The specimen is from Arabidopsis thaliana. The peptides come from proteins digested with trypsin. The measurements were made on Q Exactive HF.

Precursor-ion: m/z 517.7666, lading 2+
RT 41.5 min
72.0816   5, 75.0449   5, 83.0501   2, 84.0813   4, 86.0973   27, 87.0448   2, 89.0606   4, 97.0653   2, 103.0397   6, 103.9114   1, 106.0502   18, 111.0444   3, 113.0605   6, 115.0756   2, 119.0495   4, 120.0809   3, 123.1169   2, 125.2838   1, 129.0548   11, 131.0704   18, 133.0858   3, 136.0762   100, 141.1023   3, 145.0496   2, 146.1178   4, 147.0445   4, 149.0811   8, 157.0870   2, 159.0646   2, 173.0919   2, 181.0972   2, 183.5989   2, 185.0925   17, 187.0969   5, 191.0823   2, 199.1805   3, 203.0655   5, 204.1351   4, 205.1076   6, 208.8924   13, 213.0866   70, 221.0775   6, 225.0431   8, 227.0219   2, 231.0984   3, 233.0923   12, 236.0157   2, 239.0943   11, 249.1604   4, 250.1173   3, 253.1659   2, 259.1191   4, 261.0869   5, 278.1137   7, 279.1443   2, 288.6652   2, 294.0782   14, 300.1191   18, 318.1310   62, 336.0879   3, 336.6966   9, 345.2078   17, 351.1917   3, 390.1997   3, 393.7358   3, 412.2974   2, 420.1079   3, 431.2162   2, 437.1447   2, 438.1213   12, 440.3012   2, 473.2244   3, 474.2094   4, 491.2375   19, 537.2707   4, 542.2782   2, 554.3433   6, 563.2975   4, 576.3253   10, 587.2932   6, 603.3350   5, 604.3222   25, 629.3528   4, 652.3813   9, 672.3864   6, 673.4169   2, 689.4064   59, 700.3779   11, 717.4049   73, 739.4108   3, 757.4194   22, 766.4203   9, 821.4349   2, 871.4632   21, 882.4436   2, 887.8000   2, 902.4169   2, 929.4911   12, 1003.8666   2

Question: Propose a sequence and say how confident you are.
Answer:
* YNGRLLPDS - 99%

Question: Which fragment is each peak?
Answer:
L/I immonium	86.0973
y1	106.0502
Y immonium	136.0762
internal PD-28	185.0925
y2-18	203.0655
internal PD	213.0866
y2	221.0775
a2	250.1173
b2-17	261.0869
b2	278.1137
y3-18	300.1191
y3	318.1310
y4	431.2162
internal GRLL	440.3012
b4-18	473.2244
b4-17	474.2094
b4	491.2375
a5	576.3253
b5-17	587.2932
b5	604.3222
a6	689.4064
b6-17	700.3779
b6	717.4049
y7-18	739.4108
y7	757.4194
y8	871.4632
b8	929.4911